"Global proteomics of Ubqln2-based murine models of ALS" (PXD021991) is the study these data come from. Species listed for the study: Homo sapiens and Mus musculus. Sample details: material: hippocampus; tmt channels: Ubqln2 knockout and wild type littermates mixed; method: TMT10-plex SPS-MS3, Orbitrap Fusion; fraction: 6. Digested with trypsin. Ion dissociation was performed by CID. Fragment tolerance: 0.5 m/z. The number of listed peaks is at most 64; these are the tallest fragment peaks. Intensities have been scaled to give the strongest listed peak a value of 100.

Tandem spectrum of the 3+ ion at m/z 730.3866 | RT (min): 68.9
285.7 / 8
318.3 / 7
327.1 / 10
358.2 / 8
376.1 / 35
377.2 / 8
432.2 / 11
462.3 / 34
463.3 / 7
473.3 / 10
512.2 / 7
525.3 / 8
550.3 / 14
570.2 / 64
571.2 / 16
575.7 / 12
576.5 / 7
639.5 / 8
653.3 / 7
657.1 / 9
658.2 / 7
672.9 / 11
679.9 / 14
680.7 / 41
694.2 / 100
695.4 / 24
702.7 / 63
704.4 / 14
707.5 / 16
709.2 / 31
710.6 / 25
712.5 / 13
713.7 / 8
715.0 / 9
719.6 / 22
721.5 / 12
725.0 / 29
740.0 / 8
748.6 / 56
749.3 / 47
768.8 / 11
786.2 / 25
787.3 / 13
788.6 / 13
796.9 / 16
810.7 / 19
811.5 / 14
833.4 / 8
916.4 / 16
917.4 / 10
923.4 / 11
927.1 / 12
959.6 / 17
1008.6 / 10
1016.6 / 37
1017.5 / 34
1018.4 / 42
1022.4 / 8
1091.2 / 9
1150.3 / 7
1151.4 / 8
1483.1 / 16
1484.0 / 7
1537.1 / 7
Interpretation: (tmt)-QWLEHVQQEEQPRPR, very strong
Calculated mass: 2188.1340 Da | Mass error: +1.8 ppm | Residues the ladder does not order: W2-E4, V6-E9, P12-R13, P14-R15
Peak identities: 358.2 is b1; 462.3 is b5 2+; 525.3 is y4; 653.3 is y5; 702.7 is y11 2+; 704.4 is b9 2+; 768.8 is b10 2+; 833.4 is b11 2+; 916.4 is y14 2+; 923.4 is b5; 959.6 is b13 2+; 1022.4 is b6 or y8-NH3